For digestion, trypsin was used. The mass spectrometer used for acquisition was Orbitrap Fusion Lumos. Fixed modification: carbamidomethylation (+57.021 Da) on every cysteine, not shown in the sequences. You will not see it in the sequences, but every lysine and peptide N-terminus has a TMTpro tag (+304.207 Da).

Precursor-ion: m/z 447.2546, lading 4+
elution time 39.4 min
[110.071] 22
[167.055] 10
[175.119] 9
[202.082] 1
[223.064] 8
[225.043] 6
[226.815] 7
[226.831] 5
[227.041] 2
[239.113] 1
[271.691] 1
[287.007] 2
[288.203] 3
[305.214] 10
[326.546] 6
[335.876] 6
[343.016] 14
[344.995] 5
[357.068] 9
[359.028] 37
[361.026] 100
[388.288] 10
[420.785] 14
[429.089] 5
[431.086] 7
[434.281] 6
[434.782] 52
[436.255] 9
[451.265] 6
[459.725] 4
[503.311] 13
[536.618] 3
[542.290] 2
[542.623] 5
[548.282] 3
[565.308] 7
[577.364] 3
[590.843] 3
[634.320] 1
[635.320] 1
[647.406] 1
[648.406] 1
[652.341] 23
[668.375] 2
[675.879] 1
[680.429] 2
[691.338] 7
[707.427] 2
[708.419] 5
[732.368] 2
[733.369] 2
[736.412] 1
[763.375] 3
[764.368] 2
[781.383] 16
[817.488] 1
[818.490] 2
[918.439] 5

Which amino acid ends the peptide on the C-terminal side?
The residue is arginine (R).

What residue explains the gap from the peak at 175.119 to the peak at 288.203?
Here the gap is 113.084, a match for leucine or isoleucine (L/I) with its residue mass of 113.084.

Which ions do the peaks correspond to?
y1+ +R 175.119
y2+ +L 288.203
y3+ +Y 451.265
y4+ +N 565.308
y5+ +S 652.341
y6+ +E 781.383
y7+ +H 918.439
y7++ 459.725
y8++ +K 675.879
b1+ +M 436.255
b2++ +K 434.782
b3++ +H 503.311
b3+++ 335.876
b6++ +ESN 668.375
y4-NH3+ 548.282
y5-NH3+ 635.320
y6-H2O+ 763.375
imm(H) 110.071
cleaved tag 305.214

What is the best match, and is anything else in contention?
MKHESNYLR (0.99)

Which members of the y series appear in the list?
y1, y2, y3, y4, y5, y6, y7 and y8.

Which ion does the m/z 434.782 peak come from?
The peak at m/z 434.782 comes from b2++, that is, the first 2 residues (MK), charge 2+.

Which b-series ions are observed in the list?
b1, b2, b3 and b6.

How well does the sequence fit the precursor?
+2.2 ppm, based on a calculated m/z of 447.2536.